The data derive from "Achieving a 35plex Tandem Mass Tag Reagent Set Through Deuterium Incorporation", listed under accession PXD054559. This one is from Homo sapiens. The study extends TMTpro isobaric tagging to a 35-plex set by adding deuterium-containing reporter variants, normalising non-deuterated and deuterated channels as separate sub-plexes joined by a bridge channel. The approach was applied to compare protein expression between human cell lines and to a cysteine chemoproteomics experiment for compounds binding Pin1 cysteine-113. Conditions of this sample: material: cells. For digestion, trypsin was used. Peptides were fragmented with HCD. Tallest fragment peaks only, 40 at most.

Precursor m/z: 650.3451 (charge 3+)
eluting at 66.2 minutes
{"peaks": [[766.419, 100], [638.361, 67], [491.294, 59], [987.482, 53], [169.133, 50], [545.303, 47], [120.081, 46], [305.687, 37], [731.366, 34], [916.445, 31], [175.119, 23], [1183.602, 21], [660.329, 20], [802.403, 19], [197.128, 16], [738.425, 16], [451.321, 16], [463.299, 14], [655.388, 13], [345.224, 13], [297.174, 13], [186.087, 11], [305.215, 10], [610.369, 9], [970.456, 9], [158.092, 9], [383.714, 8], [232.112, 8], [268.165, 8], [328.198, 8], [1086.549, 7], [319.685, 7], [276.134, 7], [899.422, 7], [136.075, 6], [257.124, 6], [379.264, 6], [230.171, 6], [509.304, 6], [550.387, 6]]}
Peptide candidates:
  [+304.2071]-WFQPVANAADAEAVR [high]
Elemental formula: C82[13C]7H134N22[15N]2O25
Precursor error: +0.4 ppm
Intensity explained: 84%
Backbone bonds with an ion: 12 of 14
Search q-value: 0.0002
Protein: Insulin receptor substrate 4 (IRS4, O14654)
Organism: Homo sapiens
Fragment assignments:
766.419 → b3
638.361 → b2
491.294 → b1
987.482 → y10
169.133 → int PV-CO
545.303 → y5
120.081 → immonium F
731.366 → y7
916.445 → y9
175.119 → y1
1183.602 → y12
660.329 → y6
802.403 → y8
197.128 → int PV
738.425 → a3
463.299 → a1
345.224 → y3
186.087 → int AN
305.215 → tag ion
610.369 → a2
970.456 → y10-NH3
158.092 → y1-NH3
268.165 → int PVA
328.198 → y3-NH3
1086.549 → y11
276.134 → int FQ
899.422 → y9-NH3
257.124 → int ANA